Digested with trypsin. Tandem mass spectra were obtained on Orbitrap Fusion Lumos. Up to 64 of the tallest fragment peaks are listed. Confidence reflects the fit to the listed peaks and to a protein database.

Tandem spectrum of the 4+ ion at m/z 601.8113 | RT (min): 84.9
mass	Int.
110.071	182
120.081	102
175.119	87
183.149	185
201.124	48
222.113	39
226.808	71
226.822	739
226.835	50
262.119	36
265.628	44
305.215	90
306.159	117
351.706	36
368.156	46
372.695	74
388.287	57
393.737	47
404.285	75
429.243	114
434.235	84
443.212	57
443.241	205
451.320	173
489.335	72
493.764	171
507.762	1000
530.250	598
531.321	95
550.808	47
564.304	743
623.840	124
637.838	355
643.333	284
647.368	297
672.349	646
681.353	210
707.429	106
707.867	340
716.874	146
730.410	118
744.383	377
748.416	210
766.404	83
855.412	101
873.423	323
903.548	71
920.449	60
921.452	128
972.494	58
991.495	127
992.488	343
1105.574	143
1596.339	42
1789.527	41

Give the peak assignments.
110.071 -> Imm-H; 120.081 -> Imm-F; 175.119 -> y1; 201.124 -> int LS; 222.113 -> y3^2; 265.628 -> y4^2; 305.215 -> cleaved tag; 306.159 -> y2; 368.156 -> int THE; 372.695 -> y6^2; 404.285 -> b1; 434.235 -> b5-H2O^2; 443.241 -> b5^2; 507.762 -> b6^2; 530.250 -> y4; 564.304 -> b7^2; 637.838 -> b8^2; 643.333 -> y5; 647.368 -> b3; 672.349 -> b9-H2O^2; 681.353 -> b9^2; 707.867 -> b10-H2O^2; 716.874 -> b10^2; 730.410 -> b4-H2O; 744.383 -> y6; 748.416 -> b4; 766.404 -> b11^2; 855.412 -> y7-H2O; 873.423 -> y7; 972.494 -> y8

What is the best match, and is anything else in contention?
[TMTpro]-VQDTHELFSAVETLSHMR
Estimated confidence: 99%
Close rivals: none in contention

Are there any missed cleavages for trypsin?
No missed cleavages.

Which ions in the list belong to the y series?
y1, y2, y3, y4, y5, y6, y7 and y8.

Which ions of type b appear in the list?
b1, b3, b4, b5, b6, b7, b8, b9, b10 and b11.